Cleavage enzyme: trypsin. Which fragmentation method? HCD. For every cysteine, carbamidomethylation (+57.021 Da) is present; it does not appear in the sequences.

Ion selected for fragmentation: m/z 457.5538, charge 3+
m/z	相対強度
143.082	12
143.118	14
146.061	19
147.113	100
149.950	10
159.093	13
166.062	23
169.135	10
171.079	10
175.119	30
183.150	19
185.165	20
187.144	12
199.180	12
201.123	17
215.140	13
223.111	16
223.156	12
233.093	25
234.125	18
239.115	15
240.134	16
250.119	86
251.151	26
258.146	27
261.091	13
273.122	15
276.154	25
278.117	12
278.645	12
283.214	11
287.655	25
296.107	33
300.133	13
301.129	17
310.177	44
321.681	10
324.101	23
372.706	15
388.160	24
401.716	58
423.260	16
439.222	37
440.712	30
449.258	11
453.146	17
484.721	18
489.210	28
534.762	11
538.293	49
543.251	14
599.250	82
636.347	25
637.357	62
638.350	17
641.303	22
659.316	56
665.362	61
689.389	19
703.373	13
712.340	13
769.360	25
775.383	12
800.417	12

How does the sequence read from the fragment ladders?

The precursor, m/z 457.5538 with charge state 3+, has neutral mass 1369.640 Da.

y series, C-terminal residue first, counted from water plus a proton (19.018):
y1 147.113: +128.095 = K
y2 276.154: +129.041 = E
y3 439.222: +163.068 = Y
y4 599.250: +160.028 = C(+57.02)
y5 712.340: +113.090 = L/I
y6 769.360: +57.020 = G
The last y ion falls 601.29 short of MH+, which corresponds to a gap of unknown composition

Starting from a proton (1.007), the b series reads from the N-terminus:
b? 388.160: +387.153 = a gap of unknown composition
b? 489.210: +101.050 = T
b? 659.316: +170.106 = a gap that could be A + V, or G + L/I

Joining the ladders at b 489.210 and y 769.360: 113.08 = L/I

From these steps alone: [387.153]TLGLCYEK. Read L as L or I.

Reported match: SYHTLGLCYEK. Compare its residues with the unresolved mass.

The gap of 387.153 is SYH, calculated 387.154.
Whole peptide: calculated 1369.634 Da, measured 1369.640.

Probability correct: 99%
Assigned peaks: 147.113 is y1, 223.111 is a2, 233.093 is b2-H2O, 258.146 is y2-H2O, 276.154 is y2, 300.133 is y4^2, 388.160 is b3, 439.222 is y3, 453.146 is int. CYE, 489.210 is b4, 599.250 is y4, 641.303 is b6-H2O, 659.316 is b6, 712.340 is y5, 769.360 is y6